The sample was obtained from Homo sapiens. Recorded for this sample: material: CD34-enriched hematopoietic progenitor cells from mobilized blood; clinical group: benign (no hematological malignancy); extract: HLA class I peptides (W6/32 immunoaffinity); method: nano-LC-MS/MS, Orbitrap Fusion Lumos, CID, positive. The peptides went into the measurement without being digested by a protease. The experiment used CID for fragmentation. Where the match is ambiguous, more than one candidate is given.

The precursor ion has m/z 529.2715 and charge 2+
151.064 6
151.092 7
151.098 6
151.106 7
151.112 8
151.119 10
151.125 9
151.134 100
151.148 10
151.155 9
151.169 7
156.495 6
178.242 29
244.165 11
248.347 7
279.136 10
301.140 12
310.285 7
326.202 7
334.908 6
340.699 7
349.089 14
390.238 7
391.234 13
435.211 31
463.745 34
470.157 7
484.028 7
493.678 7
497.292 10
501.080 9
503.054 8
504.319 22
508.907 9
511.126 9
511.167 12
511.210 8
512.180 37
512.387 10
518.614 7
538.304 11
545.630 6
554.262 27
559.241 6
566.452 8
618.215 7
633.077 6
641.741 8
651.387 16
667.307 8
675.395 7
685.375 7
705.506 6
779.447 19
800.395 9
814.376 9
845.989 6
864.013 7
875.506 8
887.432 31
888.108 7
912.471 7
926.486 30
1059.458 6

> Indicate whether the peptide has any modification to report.
No.

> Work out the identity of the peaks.
y2 +PK (244.165); y3 +F (391.234); y4 +F (538.304); y5 +F (685.375); y6 +D (800.395); y7 +S (887.432); b6 (667.307); b7 +F (814.376); y7-H2O^2 (435.211)

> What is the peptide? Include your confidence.
GLSDFFFPK
Confidence: very high
Other possibilities: n/a

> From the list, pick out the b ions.
b6 and b7.

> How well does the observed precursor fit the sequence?
Computed m/z 529.2713, giving +0.4 ppm error.

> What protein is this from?
Ropporin-1-like protein (ROPN1L, Q96C74), residues 207 to 215.